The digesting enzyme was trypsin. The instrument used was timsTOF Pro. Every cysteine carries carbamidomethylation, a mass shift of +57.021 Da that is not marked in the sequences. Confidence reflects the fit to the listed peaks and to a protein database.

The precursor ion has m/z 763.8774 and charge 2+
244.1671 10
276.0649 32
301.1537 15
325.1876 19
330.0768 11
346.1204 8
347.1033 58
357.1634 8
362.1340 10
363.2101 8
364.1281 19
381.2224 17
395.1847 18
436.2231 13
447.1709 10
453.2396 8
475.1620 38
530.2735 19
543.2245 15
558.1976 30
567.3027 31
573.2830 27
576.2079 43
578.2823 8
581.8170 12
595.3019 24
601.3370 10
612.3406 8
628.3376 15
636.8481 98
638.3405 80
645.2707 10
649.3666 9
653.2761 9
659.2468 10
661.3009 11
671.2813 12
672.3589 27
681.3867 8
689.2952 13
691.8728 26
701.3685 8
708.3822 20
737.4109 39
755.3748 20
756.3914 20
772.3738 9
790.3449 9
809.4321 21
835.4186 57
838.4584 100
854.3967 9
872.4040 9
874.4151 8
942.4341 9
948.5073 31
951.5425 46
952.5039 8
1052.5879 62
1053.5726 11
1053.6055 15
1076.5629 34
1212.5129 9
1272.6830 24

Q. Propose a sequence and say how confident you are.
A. CDAQTLTVAWHPK
How sure: 99%

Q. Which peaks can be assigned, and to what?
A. y7 at 838.4584, y5 at 638.3405, y9 at 1052.5879, b3 at 347.1033, y8 at 951.5425, b5 at 576.2079, y6 at 737.4109, b4 at 475.1620, b2 at 276.0649, y4 at 567.3027, b5-H2O at 558.1976, internal-AWH at 395.1847, y3 at 381.2224, internal-AQT at 301.1537, b6 at 689.2952, y10-H2O^2 at 581.8170, b6-H2O at 671.2813, a6 at 661.3009, y2 at 244.1671, b7 at 790.3449, b9-H2O at 942.4341

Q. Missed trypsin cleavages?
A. No site was missed.

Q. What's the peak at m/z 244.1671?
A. m/z: 244.1671 | Ion: y2 | Description: the last 2 residues (PK), charge 1+

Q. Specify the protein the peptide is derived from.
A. THO complex subunit 3 (EDS130_LOCUS12219, A0A814D3D6, Adineta ricciae), residues 285 to 297; the same sequence is also encoded elsewhere (other genes: 2).